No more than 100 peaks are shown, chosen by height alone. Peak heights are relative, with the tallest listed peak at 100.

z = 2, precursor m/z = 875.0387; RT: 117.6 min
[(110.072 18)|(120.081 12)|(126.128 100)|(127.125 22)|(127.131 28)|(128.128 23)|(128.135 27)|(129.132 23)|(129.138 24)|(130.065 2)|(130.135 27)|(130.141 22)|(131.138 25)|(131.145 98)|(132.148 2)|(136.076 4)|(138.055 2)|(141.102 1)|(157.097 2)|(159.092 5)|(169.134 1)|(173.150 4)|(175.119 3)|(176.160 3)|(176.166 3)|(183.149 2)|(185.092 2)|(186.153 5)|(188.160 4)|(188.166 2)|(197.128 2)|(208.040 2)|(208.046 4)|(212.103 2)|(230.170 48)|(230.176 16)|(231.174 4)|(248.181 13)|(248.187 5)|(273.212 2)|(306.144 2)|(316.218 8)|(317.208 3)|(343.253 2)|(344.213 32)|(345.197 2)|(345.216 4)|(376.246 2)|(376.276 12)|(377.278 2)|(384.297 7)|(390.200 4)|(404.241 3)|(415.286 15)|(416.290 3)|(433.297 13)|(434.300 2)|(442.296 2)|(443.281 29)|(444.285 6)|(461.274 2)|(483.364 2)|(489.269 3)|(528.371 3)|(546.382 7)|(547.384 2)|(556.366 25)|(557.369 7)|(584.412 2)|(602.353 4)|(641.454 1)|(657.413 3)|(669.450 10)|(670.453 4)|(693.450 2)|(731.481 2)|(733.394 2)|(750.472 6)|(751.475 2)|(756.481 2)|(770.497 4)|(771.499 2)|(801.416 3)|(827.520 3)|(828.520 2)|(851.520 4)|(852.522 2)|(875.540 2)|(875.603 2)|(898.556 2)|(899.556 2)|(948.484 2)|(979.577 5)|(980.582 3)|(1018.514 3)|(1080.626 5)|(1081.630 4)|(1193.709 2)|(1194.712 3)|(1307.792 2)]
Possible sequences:
* (tmt)-NVLLTGATGFLGK(tmt), 0.99
Calculated monoisotopic mass: 1748.0602 Da; Precursor error: +1.5 ppm; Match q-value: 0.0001; From protein: Fatty acyl-CoA reductase 1 (FAR1, Q8WVX9); Protein positions: 12-24
Assignments:
120.081 immonium F
126.128 reporter ion
127.125 reporter ion
127.131 reporter ion
128.128 reporter ion
128.135 reporter ion
129.132 reporter ion
129.138 reporter ion
130.135 reporter ion
130.141 reporter ion
131.138 reporter ion
131.145 reporter ion
132.148 reporter ion M+1
230.170 cleaved tag
231.174 cleaved tag M+1
306.144 int(TGF)
316.218 a1
344.213 b1
345.216 b1 M+1
376.276 y1
377.278 y1 M+1
415.286 a2
416.290 a2 M+1
433.297 y2
434.300 y2 M+1
443.281 b2
444.285 b2 M+1
528.371 a3
546.382 y3
547.384 y3 M+1
556.366 b3
557.369 b3 M+1
641.454 a4
669.450 b4
670.453 b4 M+1
693.450 y4
750.472 y5
751.475 y5 M+1
770.497 b5
771.499 b5 M+1
827.520 b6
828.520 b6 M+1
851.520 y6
852.522 y6 M+1
898.556 b7
899.556 b7 M+1
979.577 y8
980.582 y8 M+1
1080.626 y9
1081.630 y9 M+1
1193.709 y10
1194.712 y10 M+1

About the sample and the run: Taxon: Homo sapiens. Experimental condition: run type: fraction series; material: cells; fraction: 8. Digestion was done with trypsin. Peptides were fragmented with HCD and the spectra were recorded on Q Exactive HF.